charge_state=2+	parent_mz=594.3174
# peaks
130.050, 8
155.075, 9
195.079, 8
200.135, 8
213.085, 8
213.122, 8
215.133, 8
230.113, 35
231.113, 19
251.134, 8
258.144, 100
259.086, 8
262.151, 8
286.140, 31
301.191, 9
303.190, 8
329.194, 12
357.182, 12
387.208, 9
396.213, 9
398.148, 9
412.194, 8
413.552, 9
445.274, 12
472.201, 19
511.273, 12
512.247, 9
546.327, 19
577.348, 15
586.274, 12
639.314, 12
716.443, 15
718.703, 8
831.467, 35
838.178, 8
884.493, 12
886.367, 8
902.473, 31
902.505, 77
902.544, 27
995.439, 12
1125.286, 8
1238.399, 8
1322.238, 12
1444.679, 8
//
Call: [Carbamidomethyl]-DIADAVTAAGVK
Confidence: 35%
Measured neutral mass: 1186.620 Da
Peak annotations: 445.274 (y(5)) | 546.327 (y(6)) | 716.443 (y(8)) | 831.467 (y(9)) | 902.505 (y(10)) | 286.140 (b(2)) | 357.182 (b(3)) | 472.201 (b(4)) | 884.493 (y(10)-H2O) | 258.144 (a(2))

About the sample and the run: Species sampled: Klebsiella pneumoniae. Recorded for this sample: extract: phosphopeptide enrichment. Digested with trypsin. Recorded on TripleTOF 5600.